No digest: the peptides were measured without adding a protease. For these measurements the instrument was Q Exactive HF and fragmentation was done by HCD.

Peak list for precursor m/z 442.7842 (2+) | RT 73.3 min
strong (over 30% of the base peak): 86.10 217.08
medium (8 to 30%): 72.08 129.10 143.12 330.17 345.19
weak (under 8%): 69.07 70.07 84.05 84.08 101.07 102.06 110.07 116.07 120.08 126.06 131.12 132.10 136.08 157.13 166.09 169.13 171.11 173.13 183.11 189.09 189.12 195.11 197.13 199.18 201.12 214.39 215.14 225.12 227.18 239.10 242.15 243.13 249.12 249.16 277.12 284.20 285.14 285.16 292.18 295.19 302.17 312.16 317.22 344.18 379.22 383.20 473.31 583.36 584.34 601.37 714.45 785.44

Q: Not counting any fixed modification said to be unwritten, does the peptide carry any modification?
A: No, none to report.

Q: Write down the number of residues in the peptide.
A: Residue count: 9.

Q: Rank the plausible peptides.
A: GLIQGVKGL 0.99

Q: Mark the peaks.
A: 72.08 [imm. V], 84.05 [imm. Q-NH3], 84.08 [imm. K-NH3], 86.10 [imm. L/I], 101.07 [imm. Q], 132.10 [y1], 143.12 [a2], 171.11 [b2], 189.12 [y2], 199.18 [int LI-CO], 227.18 [int LI], 242.15 [int IQ], 284.20 [b3], 285.16 [int QGV], 317.22 [y3], 473.31 [y5], 584.34 [y6-NH3], 601.37 [y6], 714.45 [y7]